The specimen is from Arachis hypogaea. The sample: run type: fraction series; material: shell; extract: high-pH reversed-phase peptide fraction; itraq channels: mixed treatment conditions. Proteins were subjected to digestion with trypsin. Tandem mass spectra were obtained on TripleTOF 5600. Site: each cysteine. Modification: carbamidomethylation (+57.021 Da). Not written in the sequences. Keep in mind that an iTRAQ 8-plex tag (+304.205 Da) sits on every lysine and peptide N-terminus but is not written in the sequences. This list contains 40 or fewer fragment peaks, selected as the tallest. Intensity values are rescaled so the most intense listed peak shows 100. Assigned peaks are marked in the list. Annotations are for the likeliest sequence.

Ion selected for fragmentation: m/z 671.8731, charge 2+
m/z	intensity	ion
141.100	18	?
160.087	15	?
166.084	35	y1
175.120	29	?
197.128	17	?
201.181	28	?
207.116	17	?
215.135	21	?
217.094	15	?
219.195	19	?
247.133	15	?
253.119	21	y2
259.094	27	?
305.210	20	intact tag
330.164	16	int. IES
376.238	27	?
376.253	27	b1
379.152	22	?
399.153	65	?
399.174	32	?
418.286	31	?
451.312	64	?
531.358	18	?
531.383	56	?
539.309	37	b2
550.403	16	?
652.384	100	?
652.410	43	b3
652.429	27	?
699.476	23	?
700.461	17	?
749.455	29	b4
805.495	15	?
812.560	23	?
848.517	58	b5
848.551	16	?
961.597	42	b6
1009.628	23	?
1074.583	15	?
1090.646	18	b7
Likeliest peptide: AYLPVIESF
ID confidence: secure
Modified residues: only the fixed ones; Matched intensity: 30%; Bonds covered: 8 of 8; Neutral mass: 1341.732 Da; Peptide ends: one end was not made by the enzyme; Order taken from the database: none